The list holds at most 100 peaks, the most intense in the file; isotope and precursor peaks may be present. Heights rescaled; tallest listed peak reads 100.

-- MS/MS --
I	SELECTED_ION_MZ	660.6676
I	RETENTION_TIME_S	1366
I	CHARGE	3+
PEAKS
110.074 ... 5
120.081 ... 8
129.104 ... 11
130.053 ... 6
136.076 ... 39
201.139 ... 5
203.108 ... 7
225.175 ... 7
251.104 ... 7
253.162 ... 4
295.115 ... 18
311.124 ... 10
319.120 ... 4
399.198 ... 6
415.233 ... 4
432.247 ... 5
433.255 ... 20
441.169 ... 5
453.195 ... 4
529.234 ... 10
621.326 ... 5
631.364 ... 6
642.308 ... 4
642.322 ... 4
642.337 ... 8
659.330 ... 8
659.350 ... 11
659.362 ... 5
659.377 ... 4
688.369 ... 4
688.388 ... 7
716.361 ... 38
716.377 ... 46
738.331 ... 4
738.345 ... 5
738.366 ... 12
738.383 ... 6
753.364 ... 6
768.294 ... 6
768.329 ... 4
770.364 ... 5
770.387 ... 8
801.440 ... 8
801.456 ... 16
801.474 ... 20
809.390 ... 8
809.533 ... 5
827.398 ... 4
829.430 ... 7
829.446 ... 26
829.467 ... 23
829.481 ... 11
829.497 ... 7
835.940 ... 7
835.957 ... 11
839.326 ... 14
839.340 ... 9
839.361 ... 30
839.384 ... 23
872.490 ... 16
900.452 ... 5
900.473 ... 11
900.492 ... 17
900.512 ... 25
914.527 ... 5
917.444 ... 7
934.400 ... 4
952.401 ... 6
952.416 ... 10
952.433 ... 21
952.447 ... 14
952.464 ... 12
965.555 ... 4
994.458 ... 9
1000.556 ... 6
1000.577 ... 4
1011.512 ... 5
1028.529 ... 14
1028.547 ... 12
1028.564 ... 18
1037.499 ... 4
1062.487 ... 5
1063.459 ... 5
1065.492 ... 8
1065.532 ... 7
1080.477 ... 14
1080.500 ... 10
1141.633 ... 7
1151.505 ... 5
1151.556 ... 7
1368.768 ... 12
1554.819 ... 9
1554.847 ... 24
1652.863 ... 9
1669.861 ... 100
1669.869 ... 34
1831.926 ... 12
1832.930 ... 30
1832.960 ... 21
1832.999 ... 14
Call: RLYPEGLAQLARADDYE
Match confidence: secure
Mods: none
Elemental formula: C87H134N24O29
Calculated mass: 1978.9749 Da
Precursor error: +3.1 ppm
Intensity explained: 33%
Taxon: Homo sapiens
Matched peaks: 136.076 is imm(Y), 253.162 is b(2)-NH3, 311.124 is y(2), 415.233 is b(7)^2+, 433.255 is b(3), 642.322 is b(5)-NH3, 716.377 is b(6), 768.329 is y(6), 829.467 is b(7), 839.361 is y(7), 900.492 is b(8), 952.433 is y(8), 1000.556 is a(9), 1011.512 is b(9)-NH3, 1028.547 is b(9), 1062.487 is y(9)-H2O, 1063.459 is y(9)-NH3, 1080.500 is y(9), 1141.633 is b(10), 1151.556 is y(10), 1368.768 is b(12), 1554.847 is b(14), 1652.863 is b(15)-NH3, 1669.869 is b(15), 1832.930 is b(16)

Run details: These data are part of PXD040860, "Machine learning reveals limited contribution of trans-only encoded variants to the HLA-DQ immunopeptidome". Source species: Homo sapiens. The sample: run type: fraction series; strain: IHW09090; material: HLA-homozygous B lymphoblastoid cells; medium: RPMI with 15% fetal bovine serum and sodium pyruvate; extract: HLA-DQ-bound peptides (SPVL3 antibody affinity eluate); fraction: RP-HPLC fraction 23. The experiment did not involve protease digestion of the sample. Tandem mass spectra were obtained on TripleTOF 5600.